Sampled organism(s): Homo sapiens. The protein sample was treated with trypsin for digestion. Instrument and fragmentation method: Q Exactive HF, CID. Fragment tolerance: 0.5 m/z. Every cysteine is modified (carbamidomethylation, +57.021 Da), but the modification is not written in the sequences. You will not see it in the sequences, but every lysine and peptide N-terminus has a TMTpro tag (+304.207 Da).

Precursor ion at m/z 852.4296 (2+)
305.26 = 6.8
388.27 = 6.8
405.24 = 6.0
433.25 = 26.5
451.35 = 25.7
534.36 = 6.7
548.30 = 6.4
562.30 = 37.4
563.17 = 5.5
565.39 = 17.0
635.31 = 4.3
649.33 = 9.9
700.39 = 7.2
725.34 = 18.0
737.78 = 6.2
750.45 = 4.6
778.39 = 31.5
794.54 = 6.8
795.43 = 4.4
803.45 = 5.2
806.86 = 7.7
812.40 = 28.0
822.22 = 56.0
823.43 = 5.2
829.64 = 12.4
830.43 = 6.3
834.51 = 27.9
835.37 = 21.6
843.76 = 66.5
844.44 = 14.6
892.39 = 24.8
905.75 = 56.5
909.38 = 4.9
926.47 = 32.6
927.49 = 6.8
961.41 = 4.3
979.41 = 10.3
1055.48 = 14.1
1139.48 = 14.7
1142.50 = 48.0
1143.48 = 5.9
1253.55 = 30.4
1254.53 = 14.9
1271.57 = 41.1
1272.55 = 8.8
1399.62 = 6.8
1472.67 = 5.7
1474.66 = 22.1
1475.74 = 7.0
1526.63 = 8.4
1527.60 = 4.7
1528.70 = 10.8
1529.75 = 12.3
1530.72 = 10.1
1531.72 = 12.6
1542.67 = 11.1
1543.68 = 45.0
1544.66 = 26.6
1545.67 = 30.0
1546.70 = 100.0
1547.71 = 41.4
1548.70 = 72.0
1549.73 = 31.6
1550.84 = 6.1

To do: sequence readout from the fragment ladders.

The 2+ precursor at m/z 852.4296 corresponds to a neutral mass of 1702.845 Da.

Here is the y series, read from the C-terminus and starting from water plus a proton (19.018):
y1 451.35: +432.33 = K(+304.21)
y2 565.39: +114.04 = N
y3 725.34: +159.95 = C(+57.02)
y4 812.40: +87.06 = S
y5 926.47: +114.07 = N
y6 1055.48: +129.01 = E
y7 1142.50: +87.02 = S
y8 1271.57: +129.07 = E
Going from the last y ion to the whole peptide (MH+): 432.28 = Q with the terminal +304.21

b ions read from the N-terminal end; the starting point is a proton (1.007):
b1 433.25: +432.24 = Q with the terminal +304.21
b2 562.30: +129.05 = E
b3 649.33: +87.03 = S
b4 778.39: +129.06 = E
b5 892.39: +114.00 = N
b6 979.41: +87.02 = S
b7 1139.48: +160.07 = C(+57.02)
b8 1253.55: +114.07 = N
How far from the last b ion to MH+ minus water? 432.29 = K(+304.21)

The sequence assigned to this spectrum is QESENSCNK, and its computed mass is 1702.844 Da.

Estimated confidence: 99%
Identified fragments: 405.24 = a1; 433.25 = b1; 451.35 = y1; 534.36 = a2; 548.30 = y2-NH3; 562.30 = b2; 563.17 = b2 M+1; 565.39 = y2; 649.33 = b3; 725.34 = y3; 750.45 = a4; 778.39 = b4; 794.54 = y4-H2O; 812.40 = y4; 843.76 = precursor-H2O(2+); 892.39 = b5; 909.38 = y5-NH3; 926.47 = y5; 927.49 = y5 M+1; 961.41 = b6-H2O; 979.41 = b6; 1055.48 = y6; 1139.48 = b7; 1142.50 = y7; 1143.48 = y7 M+1; 1253.55 = b8; 1271.57 = y8; 1272.55 = y8 M+1